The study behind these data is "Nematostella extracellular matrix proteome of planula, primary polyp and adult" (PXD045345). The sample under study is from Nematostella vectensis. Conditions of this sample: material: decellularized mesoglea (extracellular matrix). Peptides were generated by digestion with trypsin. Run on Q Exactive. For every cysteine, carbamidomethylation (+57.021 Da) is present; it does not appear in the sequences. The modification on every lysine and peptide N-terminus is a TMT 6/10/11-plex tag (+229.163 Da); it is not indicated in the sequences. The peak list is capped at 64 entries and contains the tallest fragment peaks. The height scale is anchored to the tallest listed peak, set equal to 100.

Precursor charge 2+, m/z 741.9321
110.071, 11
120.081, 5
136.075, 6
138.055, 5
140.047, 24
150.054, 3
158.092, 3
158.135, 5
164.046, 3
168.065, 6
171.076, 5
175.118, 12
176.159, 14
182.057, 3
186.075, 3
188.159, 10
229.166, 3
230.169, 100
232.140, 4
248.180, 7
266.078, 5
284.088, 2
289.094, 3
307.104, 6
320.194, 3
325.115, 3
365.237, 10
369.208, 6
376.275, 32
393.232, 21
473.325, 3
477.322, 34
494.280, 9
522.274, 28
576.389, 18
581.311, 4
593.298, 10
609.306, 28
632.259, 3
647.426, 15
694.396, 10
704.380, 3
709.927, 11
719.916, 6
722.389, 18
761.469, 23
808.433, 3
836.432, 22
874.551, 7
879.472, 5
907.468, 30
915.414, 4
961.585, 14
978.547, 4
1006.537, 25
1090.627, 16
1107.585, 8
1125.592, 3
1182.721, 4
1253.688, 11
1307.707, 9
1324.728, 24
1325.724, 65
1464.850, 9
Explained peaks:
* 376.28 = y1 +K
* 477.32 = y2 +T
* 576.39 = y3 +V
* 647.43 = y4 +A
* 761.47 = y5 +N
* 874.55 = y6 +I
* 961.59 = y7 +S
* 1090.63 = y8 +E
* 393.23 = b1 +Y
* 522.27 = b2 +E
* 609.31 = b3 +S
* 722.39 = b4 +I
* 836.43 = b5 +N
* 907.47 = b6 +A
* 1006.54 = b7 +V
* 1107.59 = b8 +T
* 704.38 = b4-18
* 365.24 = a1
* 494.28 = a2
* 581.31 = a3
* 694.40 = a4
* 808.43 = a5
* 879.47 = a6
* 978.55 = a7
* 136.08 = immonium Y
* 230.17 = intact tag
Proposed sequence: YESINAVTK 0.99
Modifications: only the fixed ones
Chemical formula: C61[13C]8H113N13[15N]2O20
Precursor mass error: +0.1 ppm
Share of listed intensity explained: 61%
Protein match: Actin-related protein 3 (NEMVEDRAFT_v1g165941, A7S3B3)
Taxon: Nematostella vectensis
Precursor neutral mass: 1481.850 Da